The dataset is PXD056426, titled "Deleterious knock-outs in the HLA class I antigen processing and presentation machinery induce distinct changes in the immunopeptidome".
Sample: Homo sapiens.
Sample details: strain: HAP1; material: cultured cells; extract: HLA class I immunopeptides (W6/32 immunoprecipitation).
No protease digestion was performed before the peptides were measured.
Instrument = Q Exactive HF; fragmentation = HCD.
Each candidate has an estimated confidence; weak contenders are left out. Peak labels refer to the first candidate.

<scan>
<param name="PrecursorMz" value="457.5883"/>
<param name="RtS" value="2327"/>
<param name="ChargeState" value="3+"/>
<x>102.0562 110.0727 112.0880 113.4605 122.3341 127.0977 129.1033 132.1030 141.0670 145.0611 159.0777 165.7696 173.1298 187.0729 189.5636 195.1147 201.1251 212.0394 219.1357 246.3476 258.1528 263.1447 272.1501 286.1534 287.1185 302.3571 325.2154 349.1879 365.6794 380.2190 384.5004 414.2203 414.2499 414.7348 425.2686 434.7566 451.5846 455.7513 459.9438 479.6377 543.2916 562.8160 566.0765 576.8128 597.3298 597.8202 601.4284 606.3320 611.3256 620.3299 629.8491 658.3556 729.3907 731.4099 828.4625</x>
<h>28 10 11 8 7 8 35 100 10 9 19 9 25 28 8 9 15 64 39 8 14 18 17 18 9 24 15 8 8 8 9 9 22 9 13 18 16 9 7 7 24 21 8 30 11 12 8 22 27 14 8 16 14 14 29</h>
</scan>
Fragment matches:
mz,ion
132.10,y1
219.14,y2
731.41,y6
828.46,y7
414.73,y7²⁺
286.15,b2
414.25,b3
543.29,b4
272.15,b4²⁺
455.75,b7²⁺
576.81,b9²⁺
620.33,b10²⁺
201.13,y2-H2O
263.14,b4-H2O²⁺
611.33,b10-H2O²⁺
451.58,prec-H2O³⁺
102.06,Imm-E
112.09,Imm-R-NH3
Sequences that fit:
- REKEPNRLESL, probability 99%
PTMs: none | Molecular formula: C57H99N19O20 | Error: +8.5 ppm | Explained intensity: 46% | Bonds covered: 7 of 10 | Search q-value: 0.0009 | Protein match: Kinetochore protein NDC80 homolog (NDC80, O14777) | Protein positions: 286-296 | Residues whose order the peaks leave open: R1-E2, N6-R7, L8-E9